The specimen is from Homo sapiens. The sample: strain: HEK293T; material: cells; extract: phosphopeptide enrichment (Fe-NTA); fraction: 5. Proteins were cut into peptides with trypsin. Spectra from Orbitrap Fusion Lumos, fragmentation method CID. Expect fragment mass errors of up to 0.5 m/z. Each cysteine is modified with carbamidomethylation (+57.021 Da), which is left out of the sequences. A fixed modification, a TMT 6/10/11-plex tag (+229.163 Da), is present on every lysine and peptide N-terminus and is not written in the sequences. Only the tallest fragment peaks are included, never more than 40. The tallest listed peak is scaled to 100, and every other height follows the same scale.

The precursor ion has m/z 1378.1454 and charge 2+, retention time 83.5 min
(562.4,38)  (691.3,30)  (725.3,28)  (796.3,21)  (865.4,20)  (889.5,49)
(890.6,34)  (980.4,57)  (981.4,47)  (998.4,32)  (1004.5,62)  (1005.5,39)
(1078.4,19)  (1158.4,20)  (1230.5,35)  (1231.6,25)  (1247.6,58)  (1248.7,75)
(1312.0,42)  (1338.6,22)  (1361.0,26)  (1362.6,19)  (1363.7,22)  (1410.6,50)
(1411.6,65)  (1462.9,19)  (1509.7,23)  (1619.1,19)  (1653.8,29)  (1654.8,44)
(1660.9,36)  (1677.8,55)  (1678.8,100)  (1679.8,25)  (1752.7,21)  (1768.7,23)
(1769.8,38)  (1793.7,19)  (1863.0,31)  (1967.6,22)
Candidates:
#1 LMHNAS(ph)DSEVDQDDVVEWK | 55%
#2 LMHNASDS(ph)EVDQDDVVEWK | 35%
The fragments leave the site open.
Organism: Homo sapiens
Observed mass: 2754.276 Da
What each peak is for the leading candidate: 562.4 y2 | 691.3 y3 | 889.5 y5 | 1004.5 y6 | 1247.6 y8 | 1362.6 y9 | 1677.8 y12 | 725.3 b4 | 796.3 b5 | 1078.4 b7 | 865.4 b6-H3PO4 | 1410.6 b11-H3PO4 | 1653.8 b13-H3PO4 | 1768.7 b14-H3PO4 | 980.4 b7-H3PO4 or y14^2 | 890.6 y5+i | 1005.5 y6+i